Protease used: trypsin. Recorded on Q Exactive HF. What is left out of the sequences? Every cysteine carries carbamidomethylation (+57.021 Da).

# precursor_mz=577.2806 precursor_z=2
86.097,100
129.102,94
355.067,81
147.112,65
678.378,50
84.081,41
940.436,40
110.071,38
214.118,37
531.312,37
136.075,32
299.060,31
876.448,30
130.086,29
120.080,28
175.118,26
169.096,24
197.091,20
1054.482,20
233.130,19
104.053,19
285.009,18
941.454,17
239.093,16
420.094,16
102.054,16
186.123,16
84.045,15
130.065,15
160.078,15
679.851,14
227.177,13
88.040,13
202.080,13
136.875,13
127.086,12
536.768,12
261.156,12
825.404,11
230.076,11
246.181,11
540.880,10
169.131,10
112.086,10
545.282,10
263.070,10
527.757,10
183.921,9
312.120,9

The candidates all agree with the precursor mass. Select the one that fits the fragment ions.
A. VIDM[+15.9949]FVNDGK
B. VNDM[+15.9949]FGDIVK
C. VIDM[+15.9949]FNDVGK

It's B: VNDM[+15.9949]FGDIVK. In terms of matched b and y ions, the counts are 3 for A, 7 for B and 3 for C.

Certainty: 99%
What each peak is: 147.112 is y1 +K, 246.181 is y2 +V, 531.312 is y5 +GDI, 678.378 is y6 +F, 940.436 is y8 +DM[+15.9949], 1054.482 is y9 +N, 214.118 is b2 +VN, 129.102 is y1-H2O, 130.086 is y1-NH3, 197.091 is b2-NH3, 312.120 is b3-NH3, 186.123 is a2, 545.282 is p-CH4SO^2+, 202.080 is internal ND-CO, 230.076 is internal ND, 263.070 is internal DM[+15.9949], 84.081 is Imm-K-NH3, 86.097 is Imm-L/I, 88.040 is Imm-D, 104.053 is Imm-M, 120.080 is Imm-F